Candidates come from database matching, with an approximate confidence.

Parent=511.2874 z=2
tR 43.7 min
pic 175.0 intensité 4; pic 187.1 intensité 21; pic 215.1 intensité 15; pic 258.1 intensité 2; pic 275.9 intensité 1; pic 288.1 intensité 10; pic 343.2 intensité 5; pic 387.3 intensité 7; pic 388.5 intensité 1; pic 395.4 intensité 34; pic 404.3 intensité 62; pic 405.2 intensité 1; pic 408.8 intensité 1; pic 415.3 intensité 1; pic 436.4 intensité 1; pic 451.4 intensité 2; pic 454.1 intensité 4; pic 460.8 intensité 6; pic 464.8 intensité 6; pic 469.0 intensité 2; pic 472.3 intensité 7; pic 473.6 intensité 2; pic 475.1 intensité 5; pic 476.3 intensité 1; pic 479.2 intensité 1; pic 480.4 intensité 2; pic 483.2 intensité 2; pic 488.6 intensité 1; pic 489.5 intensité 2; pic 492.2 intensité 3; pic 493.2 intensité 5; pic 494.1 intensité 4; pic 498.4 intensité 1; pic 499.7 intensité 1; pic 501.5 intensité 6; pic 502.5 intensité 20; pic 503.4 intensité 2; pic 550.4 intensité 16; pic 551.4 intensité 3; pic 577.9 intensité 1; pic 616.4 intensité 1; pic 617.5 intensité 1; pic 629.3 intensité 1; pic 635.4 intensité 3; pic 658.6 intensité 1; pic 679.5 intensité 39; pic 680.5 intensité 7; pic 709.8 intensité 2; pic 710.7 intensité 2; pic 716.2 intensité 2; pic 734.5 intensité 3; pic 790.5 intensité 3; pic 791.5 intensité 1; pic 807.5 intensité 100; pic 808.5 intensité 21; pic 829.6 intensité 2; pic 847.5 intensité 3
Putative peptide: TLQEYVLR [confident]
Formula: C46H76N12O14; Calculated monoisotopic mass: 1020.5604 Da; Mass error: -0.1 ppm; Protein's organism: Butyrivibrio fibrisolvens; Neutral mass: 1020.560 Da; Residues the ladder does not order: none
Peak labels:
pic 175.0 intensité 4 <y1>; pic 187.1 intensité 21 <a2>; pic 215.1 intensité 15 <b2>; pic 258.1 intensité 2 <n/a>; pic 275.9 intensité 1 <n/a>; pic 288.1 intensité 10 <y2>; pic 343.2 intensité 5 <b3>; pic 387.3 intensité 7 <y3>; pic 388.5 intensité 1 <n/a>; pic 395.4 intensité 34 <y6-H2O^2+>; pic 404.3 intensité 62 <y6^2+>; pic 405.2 intensité 1 <n/a>; pic 408.8 intensité 1 <n/a>; pic 415.3 intensité 1 <n/a>; pic 436.4 intensité 1 <n/a>; pic 451.4 intensité 2 <n/a>; pic 454.1 intensité 4 <n/a>; pic 460.8 intensité 6 <y7^2+>; pic 464.8 intensité 6 <n/a>; pic 469.0 intensité 2 <n/a>; pic 472.3 intensité 7 <b4>; pic 473.6 intensité 2 <n/a>; pic 475.1 intensité 5 <n/a>; pic 476.3 intensité 1 <n/a>; pic 479.2 intensité 1 <n/a>; pic 480.4 intensité 2 <n/a>; pic 483.2 intensité 2 <n/a>; pic 488.6 intensité 1 <n/a>; pic 489.5 intensité 2 <n/a>; pic 492.2 intensité 3 <n/a>; pic 493.2 intensité 5 <n/a>; pic 494.1 intensité 4 <n/a>; pic 498.4 intensité 1 <n/a>; pic 499.7 intensité 1 <n/a>; pic 501.5 intensité 6 <n/a>; pic 502.5 intensité 20 <parent-H2O^2+>; pic 503.4 intensité 2 <n/a>; pic 550.4 intensité 16 <y4>; pic 551.4 intensité 3 <y4 M+1>; pic 577.9 intensité 1 <n/a>; pic 616.4 intensité 1 <n/a>; pic 617.5 intensité 1 <n/a>; pic 629.3 intensité 1 <n/a>; pic 635.4 intensité 3 <b5>; pic 658.6 intensité 1 <n/a>; pic 679.5 intensité 39 <y5>; pic 680.5 intensité 7 <y5 M+1>; pic 709.8 intensité 2 <n/a>; pic 710.7 intensité 2 <n/a>; pic 716.2 intensité 2 <n/a>; pic 734.5 intensité 3 <b6>; pic 790.5 intensité 3 <y6-NH3>; pic 791.5 intensité 1 <y6-NH3 M+1>; pic 807.5 intensité 100 <y6>; pic 808.5 intensité 21 <y6 M+1>; pic 829.6 intensité 2 <n/a>; pic 847.5 intensité 3 <b7>

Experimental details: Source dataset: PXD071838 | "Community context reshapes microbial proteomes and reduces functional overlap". Proteolysis: trypsin. These are CID spectra. Fragment m/z values are accurate only to about 0.5.